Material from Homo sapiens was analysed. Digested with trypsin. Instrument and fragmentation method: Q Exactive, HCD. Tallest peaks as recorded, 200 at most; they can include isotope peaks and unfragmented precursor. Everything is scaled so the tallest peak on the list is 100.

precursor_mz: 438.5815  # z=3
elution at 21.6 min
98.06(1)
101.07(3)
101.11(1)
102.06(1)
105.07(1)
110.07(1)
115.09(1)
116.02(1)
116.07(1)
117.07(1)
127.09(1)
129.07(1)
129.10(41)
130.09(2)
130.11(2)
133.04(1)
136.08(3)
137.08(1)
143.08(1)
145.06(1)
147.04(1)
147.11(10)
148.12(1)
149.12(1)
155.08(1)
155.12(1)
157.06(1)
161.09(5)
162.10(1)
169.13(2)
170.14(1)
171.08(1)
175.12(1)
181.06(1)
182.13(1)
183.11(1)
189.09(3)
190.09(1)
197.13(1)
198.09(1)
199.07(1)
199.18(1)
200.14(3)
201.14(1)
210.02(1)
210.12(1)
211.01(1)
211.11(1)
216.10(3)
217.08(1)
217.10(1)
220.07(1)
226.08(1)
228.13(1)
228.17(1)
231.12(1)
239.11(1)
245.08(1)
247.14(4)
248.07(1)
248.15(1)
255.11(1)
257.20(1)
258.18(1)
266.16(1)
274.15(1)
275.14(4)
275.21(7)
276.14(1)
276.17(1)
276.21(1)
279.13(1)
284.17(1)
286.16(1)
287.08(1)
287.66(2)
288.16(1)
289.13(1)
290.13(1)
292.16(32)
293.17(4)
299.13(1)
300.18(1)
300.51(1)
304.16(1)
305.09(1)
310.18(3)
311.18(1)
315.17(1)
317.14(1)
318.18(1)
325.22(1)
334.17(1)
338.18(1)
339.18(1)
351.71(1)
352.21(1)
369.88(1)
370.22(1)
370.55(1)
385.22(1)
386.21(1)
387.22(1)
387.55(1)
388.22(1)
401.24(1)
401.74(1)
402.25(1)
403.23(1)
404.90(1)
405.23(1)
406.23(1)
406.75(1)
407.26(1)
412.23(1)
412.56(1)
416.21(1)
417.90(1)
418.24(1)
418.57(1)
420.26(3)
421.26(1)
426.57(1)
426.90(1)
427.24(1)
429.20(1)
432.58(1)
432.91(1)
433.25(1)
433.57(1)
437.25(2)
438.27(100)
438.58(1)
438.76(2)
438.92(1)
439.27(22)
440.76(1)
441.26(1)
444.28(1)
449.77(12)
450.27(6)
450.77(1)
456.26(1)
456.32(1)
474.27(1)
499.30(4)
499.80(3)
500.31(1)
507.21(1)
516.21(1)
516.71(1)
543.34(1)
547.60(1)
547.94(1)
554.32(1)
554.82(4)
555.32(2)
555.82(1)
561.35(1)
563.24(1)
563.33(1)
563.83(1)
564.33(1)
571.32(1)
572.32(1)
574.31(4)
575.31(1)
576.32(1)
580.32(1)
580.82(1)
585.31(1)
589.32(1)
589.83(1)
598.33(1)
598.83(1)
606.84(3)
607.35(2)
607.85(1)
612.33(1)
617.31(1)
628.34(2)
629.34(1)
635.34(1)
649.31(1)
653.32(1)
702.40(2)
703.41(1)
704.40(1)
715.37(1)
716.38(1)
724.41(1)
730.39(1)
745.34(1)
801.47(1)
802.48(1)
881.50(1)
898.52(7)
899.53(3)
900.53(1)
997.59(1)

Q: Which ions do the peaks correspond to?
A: 175.12 y1 +R, 338.18 y2 +Y, 574.31 y4 +HV, 287.66 y4^2+, 702.40 y5 +K, 351.71 y5^2+, 801.47 y6 +V, 401.24 y6^2+, 898.52 y7 +P, 449.77 y7^2+, 997.59 y8 +V, 499.30 y8^2+, 563.33 y9^2+ +Q, 606.84 y10^2+ +S, 404.90 y10^3+, 189.09 b2 +TS, 317.14 b3 +Q, 416.21 b4 +V, 612.33 b6 +PV, 881.50 y7-NH3, 441.26 y7-NH3^2+, 554.82 y9-NH3^2+, 598.33 y10-NH3^2+, 171.08 b2-H2O, 299.13 b3-H2O, 161.09 a2, 388.22 a4, 432.58 p-H2O^3+, 438.58 p^3+, 315.17 internal SQV, 325.22 internal PVK, 561.35 internal PVKHV, 724.41 internal PVKHVY, 101.07 Imm-Q, 101.11 Imm-K, 110.07 Imm-H, 136.08 Imm-Y, 137.08 Imm-Y 13C, 162.10 a2 13C, 190.09 b2 13C, 288.16 y4^2+ 13C, 339.18 y2 13C, 352.21 y5^2+ 13C, 401.74 y6^2+ 13C, 405.23 y10^3+ 13C, 432.91 p-H2O^3+ 13C, 433.25 p-H2O^3+ 13C2, 438.92 p^3+ 13C, 450.27 y7^2+ 13C, 450.77 y7^2+ 13C2, 499.80 y8^2+ 13C, 500.31 y8^2+ 13C2, 555.32 y9-NH3^2+ 13C, 555.82 y9-NH3^2+ 13C2, 563.83 y9^2+ 13C, 564.33 y9^2+ 13C2, 575.31 y4 13C, 576.32 y4 13C2, 598.83 y10-NH3^2+ 13C, 607.35 y10^2+ 13C, 607.85 y10^2+ 13C2, 703.41 y5 13C, 704.40 y5 13C2, 802.48 y6 13C, 899.53 y7 13C, 900.53 y7 13C2

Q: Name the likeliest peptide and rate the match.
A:
  TSQVPVKHVYR, 99%